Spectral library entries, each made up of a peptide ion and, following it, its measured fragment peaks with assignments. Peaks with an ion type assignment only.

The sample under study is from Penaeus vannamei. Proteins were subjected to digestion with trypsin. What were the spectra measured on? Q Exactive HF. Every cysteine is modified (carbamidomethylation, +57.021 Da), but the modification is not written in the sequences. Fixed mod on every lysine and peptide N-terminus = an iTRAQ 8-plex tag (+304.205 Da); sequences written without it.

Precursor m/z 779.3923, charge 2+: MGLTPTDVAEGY
102.055   8 imm. E
136.076   35 imm. Y
169.061   6 internal-EG-H2O
171.112   8 internal-GL
173.092   12 internal-AE-CO
181.097   3 internal-TP-H2O
182.081   51 y1
187.071   4 internal-EG
187.108   5 internal-DV-CO
199.107   6 internal-TP
201.087   29 internal-AE
215.103   3 internal-DV
239.102   32 y2
258.108   10 internal-AEG
286.139   4 internal-DVA
296.123   23 internal-PTD-H2O
300.155   3 internal-TPT
314.134   60 internal-PTD
350.134   11 y3-H2O
368.145   4 y3
408.255   3 a1
413.203   11 internal-PTDV
415.183   10 internal-TPTD
421.171   3 y4-H2O
436.251   28 b1
439.182   6 y4
484.236   5 internal-PTDVA
493.273   19 b2
578.361   11 a3
606.357   48 b3
613.283   4 internal-PTDVAE
679.412   6 a4
689.395   23 b4-H2O
707.405   100 b4
851.385   2 y8
887.497   2 b6-H2O
905.509   6 b6
1002.519   3 b7-H2O
1020.532   91 b7
1119.602   15 b8
1190.640   9 b9
Estimated probability: 99%